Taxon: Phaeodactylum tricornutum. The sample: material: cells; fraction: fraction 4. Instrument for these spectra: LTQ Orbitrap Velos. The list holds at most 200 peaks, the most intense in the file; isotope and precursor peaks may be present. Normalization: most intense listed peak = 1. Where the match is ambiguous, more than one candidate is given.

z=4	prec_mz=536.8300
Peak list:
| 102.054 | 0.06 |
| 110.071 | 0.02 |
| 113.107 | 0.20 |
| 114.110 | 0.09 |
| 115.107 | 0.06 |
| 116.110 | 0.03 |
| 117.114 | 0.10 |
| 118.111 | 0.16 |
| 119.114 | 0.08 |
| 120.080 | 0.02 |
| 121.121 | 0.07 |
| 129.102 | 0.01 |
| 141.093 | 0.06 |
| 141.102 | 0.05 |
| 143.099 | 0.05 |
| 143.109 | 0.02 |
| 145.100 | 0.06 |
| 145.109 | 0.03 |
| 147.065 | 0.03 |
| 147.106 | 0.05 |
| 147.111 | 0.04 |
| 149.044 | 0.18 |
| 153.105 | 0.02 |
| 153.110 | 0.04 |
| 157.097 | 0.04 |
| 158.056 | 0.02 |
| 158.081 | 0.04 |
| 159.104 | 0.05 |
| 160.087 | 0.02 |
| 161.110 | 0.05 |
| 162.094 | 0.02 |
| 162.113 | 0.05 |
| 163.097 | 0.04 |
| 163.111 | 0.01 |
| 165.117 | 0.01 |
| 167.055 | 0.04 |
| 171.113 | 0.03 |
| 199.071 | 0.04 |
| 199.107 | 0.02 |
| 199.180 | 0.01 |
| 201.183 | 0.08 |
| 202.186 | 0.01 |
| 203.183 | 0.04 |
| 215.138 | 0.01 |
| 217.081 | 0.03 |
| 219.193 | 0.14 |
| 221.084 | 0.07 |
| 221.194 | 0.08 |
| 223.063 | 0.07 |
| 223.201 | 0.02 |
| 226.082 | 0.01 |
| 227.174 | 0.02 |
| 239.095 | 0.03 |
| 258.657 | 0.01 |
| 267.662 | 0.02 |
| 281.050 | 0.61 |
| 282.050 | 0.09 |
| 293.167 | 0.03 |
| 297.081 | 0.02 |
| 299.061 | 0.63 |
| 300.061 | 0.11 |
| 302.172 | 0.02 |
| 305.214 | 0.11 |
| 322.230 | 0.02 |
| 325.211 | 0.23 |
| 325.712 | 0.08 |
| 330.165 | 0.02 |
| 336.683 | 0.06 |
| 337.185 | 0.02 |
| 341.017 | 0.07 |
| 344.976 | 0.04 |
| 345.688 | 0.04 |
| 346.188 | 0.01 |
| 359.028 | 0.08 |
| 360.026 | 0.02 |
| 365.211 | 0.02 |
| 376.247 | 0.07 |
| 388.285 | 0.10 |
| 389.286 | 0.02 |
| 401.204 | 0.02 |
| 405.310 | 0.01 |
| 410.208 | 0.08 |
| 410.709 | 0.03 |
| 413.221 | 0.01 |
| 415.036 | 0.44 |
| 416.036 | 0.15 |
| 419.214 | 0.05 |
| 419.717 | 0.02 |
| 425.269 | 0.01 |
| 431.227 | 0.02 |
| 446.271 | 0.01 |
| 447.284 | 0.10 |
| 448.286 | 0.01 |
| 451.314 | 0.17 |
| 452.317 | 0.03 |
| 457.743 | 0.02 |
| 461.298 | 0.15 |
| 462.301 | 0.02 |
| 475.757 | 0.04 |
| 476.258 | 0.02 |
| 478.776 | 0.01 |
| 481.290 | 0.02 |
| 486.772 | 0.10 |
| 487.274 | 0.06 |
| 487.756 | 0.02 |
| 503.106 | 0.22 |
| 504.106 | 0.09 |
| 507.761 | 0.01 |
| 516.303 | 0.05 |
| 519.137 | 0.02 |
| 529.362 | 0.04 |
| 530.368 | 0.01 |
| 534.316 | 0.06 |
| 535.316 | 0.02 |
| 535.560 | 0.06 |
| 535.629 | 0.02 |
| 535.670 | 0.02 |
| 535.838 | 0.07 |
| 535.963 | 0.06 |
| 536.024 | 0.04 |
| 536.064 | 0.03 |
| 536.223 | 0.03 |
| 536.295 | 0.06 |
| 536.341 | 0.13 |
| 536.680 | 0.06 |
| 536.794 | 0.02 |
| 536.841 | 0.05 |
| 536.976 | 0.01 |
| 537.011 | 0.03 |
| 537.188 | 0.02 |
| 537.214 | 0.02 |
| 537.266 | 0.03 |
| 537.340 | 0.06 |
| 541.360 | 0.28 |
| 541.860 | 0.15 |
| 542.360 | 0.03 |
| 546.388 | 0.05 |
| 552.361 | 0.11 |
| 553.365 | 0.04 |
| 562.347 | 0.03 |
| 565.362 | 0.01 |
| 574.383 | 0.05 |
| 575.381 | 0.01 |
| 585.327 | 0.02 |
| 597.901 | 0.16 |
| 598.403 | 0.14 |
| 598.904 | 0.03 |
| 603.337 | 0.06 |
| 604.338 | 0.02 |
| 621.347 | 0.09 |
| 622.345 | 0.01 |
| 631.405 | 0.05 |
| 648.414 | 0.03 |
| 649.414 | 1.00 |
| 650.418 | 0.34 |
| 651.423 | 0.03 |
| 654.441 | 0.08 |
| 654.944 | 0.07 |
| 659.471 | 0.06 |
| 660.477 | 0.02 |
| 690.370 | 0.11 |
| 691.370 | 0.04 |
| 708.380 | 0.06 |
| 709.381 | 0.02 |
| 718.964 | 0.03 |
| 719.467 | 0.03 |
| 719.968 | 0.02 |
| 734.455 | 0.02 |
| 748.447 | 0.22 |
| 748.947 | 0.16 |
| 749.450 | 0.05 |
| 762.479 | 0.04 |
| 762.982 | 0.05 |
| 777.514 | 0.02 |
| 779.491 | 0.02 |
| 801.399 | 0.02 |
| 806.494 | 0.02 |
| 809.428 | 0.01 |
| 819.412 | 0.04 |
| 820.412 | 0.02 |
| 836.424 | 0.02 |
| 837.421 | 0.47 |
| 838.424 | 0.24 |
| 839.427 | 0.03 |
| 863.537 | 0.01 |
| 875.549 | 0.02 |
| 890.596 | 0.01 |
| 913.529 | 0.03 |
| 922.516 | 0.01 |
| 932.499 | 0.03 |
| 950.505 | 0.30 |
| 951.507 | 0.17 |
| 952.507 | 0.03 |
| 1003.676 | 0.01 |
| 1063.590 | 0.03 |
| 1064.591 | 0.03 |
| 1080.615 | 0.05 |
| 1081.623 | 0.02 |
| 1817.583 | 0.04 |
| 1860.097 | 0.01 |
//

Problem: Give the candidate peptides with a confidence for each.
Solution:
  [iTRAQ8plex]-AASSSELLK[iTRAQ8plex]PTK[iTRAQ8plex] 99%

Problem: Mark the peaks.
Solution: 102.054: immonium E | 113.107: tag reporter | 114.110: tag reporter | 115.107: tag reporter | 116.110: tag reporter | 117.114: tag reporter | 118.111: tag reporter | 119.114: tag reporter | 121.121: tag reporter | 171.113: int(PT-CO) | 199.071: int(SE-H2O) | 199.107: int(PT) | 199.180: int(LL-CO) | 217.081: int(SE) | 227.174: int(LL) | 305.214: whole tag | 325.211: y3²⁺ | 325.712: y3²⁺ 13C | 330.165: int(SEL) | 376.247: b1 | 447.284: b2 | 448.286: b2 13C | 451.314: y1 | 452.317: y1 13C | 516.303: b3-H2O | 534.316: b3 | 535.316: b3 13C | 541.360: y4²⁺ | 541.860: y4²⁺ 13C | 542.360: y4²⁺ 13C2 | 546.388: int(LK[iTRAQ8plex]) | 552.361: y2 | 553.365: y2 13C | 597.901: y5²⁺ | 598.403: y5²⁺ 13C | 598.904: y5²⁺ 13C2 | 603.337: b4-H2O | 604.338: b4-H2O 13C | 621.347: b4 | 622.345: b4 13C | 631.405: y3-H2O | 649.414: y3 | 650.418: y3 13C | 651.423: y3 13C2 | 654.441: y6²⁺ | 654.944: y6²⁺ 13C | 659.471: int(LLK[iTRAQ8plex]) | 660.477: int(LLK[iTRAQ8plex]) 13C | 690.370: b5-H2O | 691.370: b5-H2O 13C | 708.380: b5 | 709.381: b5 13C | 718.964: y7²⁺ | 719.467: y7²⁺ 13C | 719.968: y7²⁺ 13C2 | 748.447: b9²⁺ | 748.947: b9²⁺ 13C | 749.450: b9²⁺ 13C2 | 762.479: y8²⁺ | 762.982: y8²⁺ 13C | 809.428: a6 | 819.412: b6-H2O | 820.412: b6-H2O 13C | 837.421: b6 | 838.424: b6 13C | 839.427: b6 13C2 | 922.516: a7 | 932.499: b7-H2O | 950.505: b7 | 951.507: b7 13C | 952.507: b7 13C2 | 1063.590: b8 | 1064.591: b8 13C

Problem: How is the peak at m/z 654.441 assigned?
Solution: Ion: y6²⁺. m/z: 654.441. Corresponds to the last 6 residues (LLKPTK), charge 2+.

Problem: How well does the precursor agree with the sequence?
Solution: The calculated m/z comes out at 536.8318, for an error of -3.3 ppm.

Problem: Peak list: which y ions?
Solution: y1, y2, y3, y4, y5, y6, y7 and y8.

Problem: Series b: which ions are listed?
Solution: b1, b2, b3, b4, b5, b6, b7, b8 and b9.